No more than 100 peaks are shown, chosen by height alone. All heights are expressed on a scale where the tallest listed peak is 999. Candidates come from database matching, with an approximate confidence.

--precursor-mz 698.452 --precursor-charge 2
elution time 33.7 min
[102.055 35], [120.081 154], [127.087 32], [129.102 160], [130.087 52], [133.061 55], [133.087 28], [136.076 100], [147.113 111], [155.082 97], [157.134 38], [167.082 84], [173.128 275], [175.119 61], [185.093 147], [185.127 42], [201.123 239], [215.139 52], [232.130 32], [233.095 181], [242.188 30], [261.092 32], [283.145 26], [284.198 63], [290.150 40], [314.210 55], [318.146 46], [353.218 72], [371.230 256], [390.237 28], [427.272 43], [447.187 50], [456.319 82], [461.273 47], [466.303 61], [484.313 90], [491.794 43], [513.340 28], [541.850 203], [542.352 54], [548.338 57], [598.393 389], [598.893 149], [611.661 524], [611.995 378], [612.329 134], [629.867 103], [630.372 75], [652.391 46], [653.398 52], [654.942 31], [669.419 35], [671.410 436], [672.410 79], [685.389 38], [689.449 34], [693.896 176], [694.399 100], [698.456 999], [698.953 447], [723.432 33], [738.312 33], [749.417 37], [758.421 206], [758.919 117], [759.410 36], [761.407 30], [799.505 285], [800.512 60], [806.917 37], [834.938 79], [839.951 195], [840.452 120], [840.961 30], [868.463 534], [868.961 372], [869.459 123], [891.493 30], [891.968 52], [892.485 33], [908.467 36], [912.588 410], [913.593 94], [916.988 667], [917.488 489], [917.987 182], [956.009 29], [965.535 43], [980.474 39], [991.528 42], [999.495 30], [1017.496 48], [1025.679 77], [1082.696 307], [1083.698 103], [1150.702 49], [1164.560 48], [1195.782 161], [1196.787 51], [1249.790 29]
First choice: SILGIIKPIAGSVK
Reliability: 99%
Modified residues: none
Molecular formula: C65H118N16O17
Monoisotopic mass: 1394.8861 Da
Bond coverage: 10 of 13
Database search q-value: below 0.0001
Protein match: Phosphonate-transporting ATPase (Celly_1688, F0RAV6)
Precursor neutral mass: 1394.889 Da
Residues the ladder does not order: P8-I9, G11-V13
Labelled peaks: 698.456 = p²⁺, 698.953 = p²⁺+i, 671.410 = y7, 912.588 = y9, 598.393 = y12²⁺, 1082.696 = y11, 799.505 = y8, 173.128 = a2, 371.230 = b4, 201.123 = b2, 541.850 = y11²⁺, 1195.782 = y12, 129.102 = y1-H2O, 598.893 = y12²⁺+i, 147.113 = y1, 1083.698 = y11+i, 913.593 = y9+i, 484.313 = b5, 456.319 = a5, 672.410 = y7+i, 1025.679 = y10, 353.218 = b4-H2O, 284.198 = internal ILG, 466.303 = b5-H2O, 800.512 = y8+i, 314.210 = b3, 542.352 = y11²⁺+i, 653.398 = y7-H2O, 130.087 = y1-NH3, 1196.787 = y12+i, 461.273 = y5, 689.449 = p-H2O²⁺, 654.942 = y13²⁺, 1249.790 = b13, 513.340 = y10²⁺, 390.237 = y4

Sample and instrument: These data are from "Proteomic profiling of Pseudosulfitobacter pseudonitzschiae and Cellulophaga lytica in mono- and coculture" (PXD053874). The study covers Cellulophaga lytica and Pseudosulfitobacter pseudonitzschiae. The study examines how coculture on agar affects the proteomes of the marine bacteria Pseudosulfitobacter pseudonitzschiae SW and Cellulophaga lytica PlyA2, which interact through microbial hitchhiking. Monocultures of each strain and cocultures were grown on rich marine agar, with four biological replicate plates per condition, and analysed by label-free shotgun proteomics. Sample conditions: material: cells from agar colonies; medium: RMAR agar (1.2% agar). Peptides were produced with trypsin as the protease. Fragmentation by HCD; spectra measured on Orbitrap Exploris 480.